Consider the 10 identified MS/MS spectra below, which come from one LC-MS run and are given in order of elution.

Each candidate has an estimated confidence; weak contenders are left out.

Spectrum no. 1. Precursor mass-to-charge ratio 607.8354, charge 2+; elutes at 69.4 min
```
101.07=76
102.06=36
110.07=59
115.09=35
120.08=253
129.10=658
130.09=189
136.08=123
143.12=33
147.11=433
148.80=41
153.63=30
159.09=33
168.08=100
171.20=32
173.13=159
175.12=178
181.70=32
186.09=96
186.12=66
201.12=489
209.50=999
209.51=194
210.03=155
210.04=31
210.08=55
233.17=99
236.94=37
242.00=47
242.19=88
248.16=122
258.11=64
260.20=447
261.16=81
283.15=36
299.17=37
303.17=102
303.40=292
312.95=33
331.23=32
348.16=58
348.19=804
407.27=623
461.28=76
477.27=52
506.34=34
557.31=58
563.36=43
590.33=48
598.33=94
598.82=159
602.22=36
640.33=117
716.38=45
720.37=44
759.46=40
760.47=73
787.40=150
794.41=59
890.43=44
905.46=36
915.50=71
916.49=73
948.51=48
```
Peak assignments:
147.11 y1+
248.16 y2+
477.27 y4+
640.33 y5+
787.40 y6+
915.50 y7+
186.09 b2+
299.17 b3+
129.10 y1-H2O+
130.09 y1-NH3+
168.08 b2-H2O+
557.31 b5-NH3+
720.37 b6-NH3+
948.51 b8-H2O+
101.07 a1+
598.33 precursor-H2O++
598.82 precursor-NH3++
120.08 F immonium
136.08 Y immonium
916.49 y7+ isotope
First choice: QGIKFYTQTK selected as M+1
Confidence: high
PTMs: none
Matched intensity: 33%
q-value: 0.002
Residues the ladder does not order: Q1-G2, T7-Q8

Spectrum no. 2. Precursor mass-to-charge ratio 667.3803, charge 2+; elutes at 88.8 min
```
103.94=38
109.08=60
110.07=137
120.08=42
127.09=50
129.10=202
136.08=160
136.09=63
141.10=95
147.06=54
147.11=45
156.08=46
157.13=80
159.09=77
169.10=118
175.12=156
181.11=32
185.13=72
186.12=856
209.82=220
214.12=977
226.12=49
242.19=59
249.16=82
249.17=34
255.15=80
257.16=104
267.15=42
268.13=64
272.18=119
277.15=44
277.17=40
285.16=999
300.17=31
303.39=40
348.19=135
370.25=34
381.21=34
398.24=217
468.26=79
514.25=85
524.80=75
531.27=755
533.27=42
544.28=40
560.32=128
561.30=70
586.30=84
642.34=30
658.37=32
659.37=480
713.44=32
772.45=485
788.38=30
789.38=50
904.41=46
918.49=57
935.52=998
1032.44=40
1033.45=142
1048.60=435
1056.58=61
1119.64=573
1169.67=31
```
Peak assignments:
175.12 y1+
531.27 y4+
659.37 y5+
772.45 y6+
935.52 y7+
468.26 y7++
1048.60 y8+
524.80 y8++
1119.64 y9+
560.32 y9++
214.12 b2+
285.16 b3+
398.24 b4+
561.30 b5+
514.25 y4-NH3+
642.34 y5-NH3+
918.49 y7-NH3+
267.15 b3-H2O+
268.13 b3-NH3+
381.21 b4-NH3+
544.28 b5-NH3+
186.12 a2+
257.16 a3+
370.25 a4+
658.37 precursor-NH3++
157.13 int AI-CO
185.13 int AI
242.19 int LK
348.19 int AIY
136.08 Y immonium
First choice: NVAIYLKPMQR selected as M+1
Confidence: high
PTMs: none
Matched intensity: 78%
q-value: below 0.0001
Residues the ladder does not order: N1-V2, P8-Q10

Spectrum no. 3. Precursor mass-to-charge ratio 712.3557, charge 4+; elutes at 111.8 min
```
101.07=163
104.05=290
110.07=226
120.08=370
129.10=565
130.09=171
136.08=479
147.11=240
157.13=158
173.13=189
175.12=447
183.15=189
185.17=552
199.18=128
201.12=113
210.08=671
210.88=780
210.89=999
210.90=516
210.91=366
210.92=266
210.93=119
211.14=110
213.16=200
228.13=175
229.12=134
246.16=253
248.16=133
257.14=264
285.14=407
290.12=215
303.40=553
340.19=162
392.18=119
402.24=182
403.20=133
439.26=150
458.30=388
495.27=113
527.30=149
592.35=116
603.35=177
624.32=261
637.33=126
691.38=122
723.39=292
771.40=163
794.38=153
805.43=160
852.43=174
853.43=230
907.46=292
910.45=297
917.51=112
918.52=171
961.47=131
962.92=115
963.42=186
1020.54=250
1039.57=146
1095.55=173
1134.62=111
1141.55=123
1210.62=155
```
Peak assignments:
175.12 y1+
246.16 y2+
527.30 y9++
691.38 y12++
771.40 y13++
910.45 y15++
285.14 b2+
495.27 b4+
624.32 b5+
723.39 b6+
1141.55 b10+
907.46 b8-H2O+
257.14 a2+
340.19 int PLE
439.26 int PLEV
101.07 Q immonium
110.07 H immonium
120.08 F immonium
136.08 Y immonium
First choice: HFPLEVTTTDYC(cam)QSLPTIRNPEAR selected as M+1
Confidence: fairly high
PTMs: carbamidomethylation on C12
Matched intensity: 29%
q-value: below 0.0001
Residues the ladder does not order: H1-F2, P3-L4, Q13-L15, P16-E22

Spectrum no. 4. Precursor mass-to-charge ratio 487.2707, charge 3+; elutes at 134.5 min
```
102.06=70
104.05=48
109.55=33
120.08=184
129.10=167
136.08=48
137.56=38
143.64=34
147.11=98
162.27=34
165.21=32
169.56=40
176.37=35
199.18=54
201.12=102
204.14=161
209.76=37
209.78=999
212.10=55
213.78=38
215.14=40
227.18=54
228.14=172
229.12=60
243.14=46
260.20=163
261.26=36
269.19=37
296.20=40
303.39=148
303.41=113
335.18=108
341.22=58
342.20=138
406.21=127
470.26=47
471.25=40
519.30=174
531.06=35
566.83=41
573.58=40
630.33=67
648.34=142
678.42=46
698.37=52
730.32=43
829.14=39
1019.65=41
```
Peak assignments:
147.11 y1+
204.14 y2+
335.18 y3+
406.21 y4+
519.30 y5+
648.34 y6+
227.18 b2+
342.20 b3+
698.37 b6+
129.10 y1-H2O+
630.33 y6-H2O+
199.18 a2+
470.26 int IENI
471.25 int LDIE
102.06 E immonium
104.05 M immonium
First choice: ILDIENIELAMGK selected as M+1
Confidence: high
PTMs: none
Matched intensity: 35%
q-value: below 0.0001
Residues the ladder does not order: I4-N6

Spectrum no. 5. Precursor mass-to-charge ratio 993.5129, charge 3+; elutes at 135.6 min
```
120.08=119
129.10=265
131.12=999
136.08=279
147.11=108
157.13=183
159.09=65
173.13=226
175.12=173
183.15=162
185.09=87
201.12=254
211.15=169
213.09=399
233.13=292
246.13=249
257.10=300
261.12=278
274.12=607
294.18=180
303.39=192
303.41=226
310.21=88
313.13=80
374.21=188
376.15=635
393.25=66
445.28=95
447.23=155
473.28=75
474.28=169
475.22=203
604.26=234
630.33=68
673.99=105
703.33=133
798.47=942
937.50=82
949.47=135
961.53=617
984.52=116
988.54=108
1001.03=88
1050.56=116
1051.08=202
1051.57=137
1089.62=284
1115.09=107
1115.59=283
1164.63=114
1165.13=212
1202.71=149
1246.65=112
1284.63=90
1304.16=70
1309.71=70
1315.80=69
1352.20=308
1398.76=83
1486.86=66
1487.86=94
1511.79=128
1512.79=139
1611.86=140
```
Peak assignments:
175.12 y1+
474.28 y3+
798.47 y6+
961.53 y7+
1089.62 y8+
1202.71 y9+
1315.80 y10+
1486.86 y12+
1001.03 y16++
1050.56 y17++
1115.09 y18++
1164.63 y19++
1352.20 y22++
274.12 b2+
246.13 a2+
376.15 int PDY
475.22 int PDYV
604.26 int PDYVE
703.33 int PDYVEV
136.08 Y immonium
159.09 W immonium
1115.59 y18++ isotope
1165.13 y19++ isotope
1487.86 y12+ isotope
First choice: LC(cam)PDYVEVQEEQGNLLKYPQVWLR selected as M+2
Confidence: high
PTMs: carbamidomethylation on C2
Matched intensity: 47%
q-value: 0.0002
Residues the ladder does not order: L1-C2, P3-Y5, Q9-Q12, G13-N14, P19-V21, W22-L23

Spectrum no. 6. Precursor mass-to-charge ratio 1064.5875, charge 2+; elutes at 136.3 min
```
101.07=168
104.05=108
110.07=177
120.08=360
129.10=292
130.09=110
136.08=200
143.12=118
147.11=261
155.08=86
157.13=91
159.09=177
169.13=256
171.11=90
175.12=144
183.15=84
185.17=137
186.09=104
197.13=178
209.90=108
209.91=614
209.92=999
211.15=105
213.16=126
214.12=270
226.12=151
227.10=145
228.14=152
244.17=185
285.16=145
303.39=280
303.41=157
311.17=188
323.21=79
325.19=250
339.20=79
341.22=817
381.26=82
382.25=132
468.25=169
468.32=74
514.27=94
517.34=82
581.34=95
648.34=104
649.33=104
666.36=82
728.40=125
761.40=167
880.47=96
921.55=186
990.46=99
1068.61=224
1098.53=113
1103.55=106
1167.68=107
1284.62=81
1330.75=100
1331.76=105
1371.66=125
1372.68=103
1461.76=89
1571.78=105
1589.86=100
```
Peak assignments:
147.11 y1+
244.17 y2+
341.22 y3+
921.55 y8+
1068.61 y9+
1167.68 y10+
1330.75 y11+
1589.86 y14+
214.12 b2+
311.17 b3+
666.36 b7+
129.10 y1-H2O+
130.09 y1-NH3+
323.21 y3-H2O+
649.33 b7-NH3+
285.16 int VQG
325.19 int PVQ
339.20 int PQI
468.25 int PQIE
101.07 Q immonium
104.05 M immonium
120.08 F immonium
136.08 Y immonium
1331.76 y11+ isotope
First choice: VNPVQGAMYVFPQIEIPPK selected as M+1
Confidence: fairly high
PTMs: none
Matched intensity: 42%
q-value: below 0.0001
Residues the ladder does not order: V1-N2, V4-Q5, G6-A7, P12-I16

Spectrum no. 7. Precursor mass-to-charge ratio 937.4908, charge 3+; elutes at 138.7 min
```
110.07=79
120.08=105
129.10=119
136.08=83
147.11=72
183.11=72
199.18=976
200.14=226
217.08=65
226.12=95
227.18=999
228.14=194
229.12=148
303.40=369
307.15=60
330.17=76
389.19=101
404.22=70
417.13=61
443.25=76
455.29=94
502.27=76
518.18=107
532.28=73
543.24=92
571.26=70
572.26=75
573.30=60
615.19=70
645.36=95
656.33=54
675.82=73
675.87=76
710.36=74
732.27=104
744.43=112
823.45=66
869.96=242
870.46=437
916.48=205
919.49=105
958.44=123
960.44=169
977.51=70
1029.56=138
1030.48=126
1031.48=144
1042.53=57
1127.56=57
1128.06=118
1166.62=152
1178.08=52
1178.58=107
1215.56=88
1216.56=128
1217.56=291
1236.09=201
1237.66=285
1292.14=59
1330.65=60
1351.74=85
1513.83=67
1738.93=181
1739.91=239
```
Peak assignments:
147.11 y1+
404.22 y3+
532.28 y4+
645.36 y5+
744.43 y6+
916.48 y8+
1029.56 y9+
1166.62 y10+
1237.66 y11+
675.87 y12++
1738.93 y15+
869.96 y15++
919.49 y16++
1127.56 y20++
1178.08 y21++
1292.14 y23++
227.18 b2+
455.29 b4+
129.10 y1-H2O+
199.18 a2+
217.08 int DT
226.12 int PQ
229.12 int ID
330.17 int IDT
389.19 int PQY
417.13 int GDED
443.25 int LIDT
502.27 int PQYI
573.30 int PQYIA
710.36 int PQYIAH
110.07 H immonium
136.08 Y immonium
870.46 y15++ isotope
1128.06 y20++ isotope
1178.58 y21++ isotope
First choice: ILIDTGDEDVPQYIAHLGDVLQQEK selected as M+1
Confidence: high
PTMs: none
Matched intensity: 62%
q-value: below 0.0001
Residues the ladder does not order: I3-D4, G6-D9, P11-Y13, G18-D19, Q23-E24

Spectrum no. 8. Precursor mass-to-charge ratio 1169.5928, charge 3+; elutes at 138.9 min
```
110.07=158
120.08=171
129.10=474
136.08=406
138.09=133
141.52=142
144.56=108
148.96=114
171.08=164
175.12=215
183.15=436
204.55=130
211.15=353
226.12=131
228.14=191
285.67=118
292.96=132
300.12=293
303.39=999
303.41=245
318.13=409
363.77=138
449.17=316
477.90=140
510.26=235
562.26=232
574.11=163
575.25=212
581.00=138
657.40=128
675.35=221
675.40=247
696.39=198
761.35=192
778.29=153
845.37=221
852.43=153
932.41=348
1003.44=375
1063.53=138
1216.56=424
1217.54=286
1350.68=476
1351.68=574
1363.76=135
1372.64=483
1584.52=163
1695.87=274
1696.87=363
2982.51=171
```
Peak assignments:
510.26 y4+
845.37 y7+
932.41 y8+
1003.44 y9+
1216.56 y12+
1372.64 y14+
1695.87 y17+
318.13 b3+
449.17 b4+
562.26 b5+
761.35 b7+
129.10 y1-H2O+
171.08 b2-H2O+
300.12 b3-H2O+
228.14 int GVA
136.08 Y immonium
1696.87 y17+ isotope
First choice: STEMIAQMYQLTDGKIPIIGVGGVASGYDAYEK selected as M+1
Confidence: fairly high
PTMs: none
Matched intensity: 42%
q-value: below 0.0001
Residues the ladder does not order: S1-E3, A6-Q7, M8-I16, P17-I19, G20-V21, G22-V24, G27-D29, A30-K33

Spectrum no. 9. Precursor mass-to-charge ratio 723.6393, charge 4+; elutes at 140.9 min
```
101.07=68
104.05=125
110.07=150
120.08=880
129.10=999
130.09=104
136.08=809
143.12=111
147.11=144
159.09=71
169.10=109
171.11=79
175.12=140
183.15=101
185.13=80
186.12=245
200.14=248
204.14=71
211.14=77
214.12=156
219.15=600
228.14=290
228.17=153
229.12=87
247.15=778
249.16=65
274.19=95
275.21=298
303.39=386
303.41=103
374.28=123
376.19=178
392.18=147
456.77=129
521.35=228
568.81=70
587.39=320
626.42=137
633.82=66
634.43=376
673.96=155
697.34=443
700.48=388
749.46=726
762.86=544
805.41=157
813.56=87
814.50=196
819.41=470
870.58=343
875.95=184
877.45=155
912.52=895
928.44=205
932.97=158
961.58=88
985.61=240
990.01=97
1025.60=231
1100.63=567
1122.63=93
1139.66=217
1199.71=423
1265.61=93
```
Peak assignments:
147.11 y1+
275.21 y2+
374.28 y3+
521.35 y4+
634.43 y5+
749.46 y6+
912.52 y7+
456.77 y7++
1025.60 y8+
1139.66 y9+
228.17 b2+
928.44 b10+
697.34 b14++
762.86 b15++
819.41 b16++
875.95 b17++
932.97 b18++
129.10 y1-H2O+
130.09 y1-NH3+
1122.63 y9-NH3+
211.14 b2-NH3+
219.15 b5-H2O++
143.12 int GL-CO
171.11 int GL
200.14 int VQ-CO
228.14 int VQ
229.12 int DL
247.15 int FV
376.19 int DLF
392.18 int LYD
101.07 Q immonium
104.05 M immonium
110.07 H immonium
120.08 F immonium
136.08 Y immonium
First choice: KVGLGGDGEDTHVQMLLNLYDLFVKK selected as M+2
Confidence: high
PTMs: none
Matched intensity: 69%
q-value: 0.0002
Residues the ladder does not order: K1-V2, G3-D10, T11-Q14

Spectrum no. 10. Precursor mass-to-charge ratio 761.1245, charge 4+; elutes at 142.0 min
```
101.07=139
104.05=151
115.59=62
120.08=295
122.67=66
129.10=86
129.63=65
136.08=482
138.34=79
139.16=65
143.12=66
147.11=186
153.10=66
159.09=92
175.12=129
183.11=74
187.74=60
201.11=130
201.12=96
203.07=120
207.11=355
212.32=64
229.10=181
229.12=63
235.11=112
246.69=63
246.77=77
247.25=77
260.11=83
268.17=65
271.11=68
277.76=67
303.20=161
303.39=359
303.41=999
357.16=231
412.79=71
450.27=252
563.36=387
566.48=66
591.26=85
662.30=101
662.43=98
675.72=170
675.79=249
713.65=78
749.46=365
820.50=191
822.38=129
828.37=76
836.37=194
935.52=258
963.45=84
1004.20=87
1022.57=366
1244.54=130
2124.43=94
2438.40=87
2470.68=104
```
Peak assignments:
147.11 y1+
303.20 y3+
450.27 y4+
563.36 y5+
662.43 y6+
749.46 y7+
820.50 y8+
935.52 y9+
235.11 b2+
591.26 b5+
662.30 b6+
129.10 y1-H2O+
822.38 b15-H2O++
207.11 a2+
183.11 int IS-H2O
201.11 int PM-CO
201.12 int IS
203.07 int SD
229.10 int PM
229.12 int DI
260.11 int MQ
357.16 int PMQ
101.07 Q immonium
104.05 M immonium
120.08 F immonium
136.08 Y immonium
First choice: AYPMQAYMQAGAHIQEDISDASVIFGVK selected as M+1
Confidence: fairly high
PTMs: none
Matched intensity: 52%
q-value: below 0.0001
Residues the ladder does not order: A1-Y2, P3-Q5, Y7-S19, G26-V27

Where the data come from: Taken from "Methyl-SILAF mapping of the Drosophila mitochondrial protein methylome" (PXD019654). Source organism: Drosophila melanogaster. Proteins were cut into peptides with trypsin. Fragmentation used: HCD.